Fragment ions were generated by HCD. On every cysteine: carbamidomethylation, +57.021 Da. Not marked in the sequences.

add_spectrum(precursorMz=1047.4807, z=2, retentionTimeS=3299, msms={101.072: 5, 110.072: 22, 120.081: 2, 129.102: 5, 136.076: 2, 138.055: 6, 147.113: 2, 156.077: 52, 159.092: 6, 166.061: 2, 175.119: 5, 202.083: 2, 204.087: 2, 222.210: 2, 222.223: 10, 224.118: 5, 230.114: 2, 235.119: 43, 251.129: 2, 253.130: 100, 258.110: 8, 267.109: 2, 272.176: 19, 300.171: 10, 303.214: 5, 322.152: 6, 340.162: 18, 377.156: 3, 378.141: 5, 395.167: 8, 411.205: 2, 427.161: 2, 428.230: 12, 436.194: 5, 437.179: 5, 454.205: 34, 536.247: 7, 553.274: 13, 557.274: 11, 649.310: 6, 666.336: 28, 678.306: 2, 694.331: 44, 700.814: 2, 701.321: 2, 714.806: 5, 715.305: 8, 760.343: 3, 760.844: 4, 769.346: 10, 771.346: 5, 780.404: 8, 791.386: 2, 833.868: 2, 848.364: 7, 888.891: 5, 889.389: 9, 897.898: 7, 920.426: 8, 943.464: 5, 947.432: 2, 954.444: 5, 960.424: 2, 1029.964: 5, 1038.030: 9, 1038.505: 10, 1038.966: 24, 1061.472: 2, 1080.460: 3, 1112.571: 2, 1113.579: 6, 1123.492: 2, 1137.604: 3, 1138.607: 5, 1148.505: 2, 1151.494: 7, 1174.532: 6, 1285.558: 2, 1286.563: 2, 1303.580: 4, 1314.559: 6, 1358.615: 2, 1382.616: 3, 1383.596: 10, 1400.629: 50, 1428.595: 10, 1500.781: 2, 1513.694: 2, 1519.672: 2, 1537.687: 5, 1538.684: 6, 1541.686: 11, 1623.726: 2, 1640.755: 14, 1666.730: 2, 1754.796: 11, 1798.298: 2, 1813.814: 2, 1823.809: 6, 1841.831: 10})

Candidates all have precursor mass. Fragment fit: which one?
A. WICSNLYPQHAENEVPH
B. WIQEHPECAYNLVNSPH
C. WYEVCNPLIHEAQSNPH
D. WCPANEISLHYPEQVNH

B

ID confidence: 99%
Annotated peaks: 101.072: immonium Q, 110.072: immonium H, 136.076: immonium Y, 156.077: y(1), 159.092: immonium W, 202.083: internal NS, 230.114: internal QE-CO, 235.119: y(2)-H2O, 253.130: y(2), 258.110: internal QE, 267.109: internal EH, 272.176: a(2), 300.171: b(2), 322.152: y(3)-H2O, 340.162: y(3), 377.156: internal QEH-H2O, 395.167: internal QEH, 411.205: b(3)-NH3, 428.230: b(3), 436.194: y(4)-H2O, 437.179: y(4)-NH3, 454.205: y(4), 536.247: y(5)-NH3, 553.274: y(5), 557.274: b(4), 666.336: a(5), 694.331: b(5), 700.814: y(12) 2+, 701.321: y(12) 2+ isotope, 714.806: b(11) 2+, 715.305: b(11) 2+ isotope, 760.343: y(13)-H2O 2+, 760.844: y(13)-H2O 2+ isotope, 769.346: y(13) 2+, 771.346: b(12) 2+, 780.404: y(7), 791.386: b(6), 833.868: y(14) 2+, 888.891: y(15)-H2O 2+, 889.389: y(15)-NH3 2+, 897.898: y(15) 2+, 920.426: b(7), 943.464: y(8), 954.444: y(16) 2+, 1038.966: p-NH3 2+, 1080.460: b(8), 1151.494: b(9), 1174.532: y(10), 1285.558: y(11)-H2O, 1286.563: a(10), 1303.580: y(11), 1314.559: b(10), 1382.616: y(12)-H2O, 1383.596: y(12)-NH3, 1400.629: y(12), 1428.595: b(11), 1513.694: a(12), 1519.672: y(13)-H2O, 1537.687: y(13), 1538.684: y(13) isotope, 1541.686: b(12), 1623.726: b(13)-NH3, 1640.755: b(13), 1666.730: y(14), 1754.796: b(14), 1823.809: b(15)-H2O, 1841.831: b(15)